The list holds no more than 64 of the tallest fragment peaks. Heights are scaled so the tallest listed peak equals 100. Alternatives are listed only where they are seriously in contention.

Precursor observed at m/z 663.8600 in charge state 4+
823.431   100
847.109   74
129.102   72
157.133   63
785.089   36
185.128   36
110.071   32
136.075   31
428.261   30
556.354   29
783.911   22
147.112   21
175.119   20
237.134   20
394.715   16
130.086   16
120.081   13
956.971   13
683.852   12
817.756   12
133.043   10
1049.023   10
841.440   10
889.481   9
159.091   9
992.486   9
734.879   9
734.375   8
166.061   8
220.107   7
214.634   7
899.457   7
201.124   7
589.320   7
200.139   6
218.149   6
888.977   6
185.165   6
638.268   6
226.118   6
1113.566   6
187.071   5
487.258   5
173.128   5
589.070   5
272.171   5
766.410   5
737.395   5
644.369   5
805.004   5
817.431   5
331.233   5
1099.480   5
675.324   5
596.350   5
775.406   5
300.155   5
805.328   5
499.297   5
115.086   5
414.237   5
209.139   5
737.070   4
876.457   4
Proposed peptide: LADGSLRYPIVTPRPAC(+57.02)GGDKPGVR
Probability correct: 99%
Mods: carbamidomethylation on C17
Matched intensity: 60%
Backbone bonds with an ion: 12 of 24
Protein: Aggrecan core protein (ACAN, P16112)
Protein positions: 627-651
Species: Homo sapiens
Neutral mass: 2651.411 Da
Stretches of unproven order: G4-S5, L6-Y8, P13-D20, P22-V24
Ions assigned: 823.431 = y23+++, 847.109 = y24+++, 157.133 = a2, 785.089 = y22+++, 185.128 = b2, 136.075 = imm Y, 428.261 = y4, 556.354 = y5, 783.911 = y15++, 175.119 = y1, 683.852 = y13++, 133.043 = imm C(cam), 1049.023 = b20++, 889.481 = y17++ isotope, 734.879 = y14++ isotope, 734.375 = y14++, 214.634 = y4++, 201.124 = int(SL), 589.320 = y22++++ isotope, 888.977 = y17++, 187.071 = int(AD), 487.258 = b9++, 173.128 = int(SL-CO), 589.070 = y22++++, 300.155 = b3, 737.070 = y20+++, 876.457 = b8

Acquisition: The specimen is from Homo sapiens. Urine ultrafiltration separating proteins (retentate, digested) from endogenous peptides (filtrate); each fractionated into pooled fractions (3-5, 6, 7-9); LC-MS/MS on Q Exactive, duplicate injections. Ions fragmented via HCD.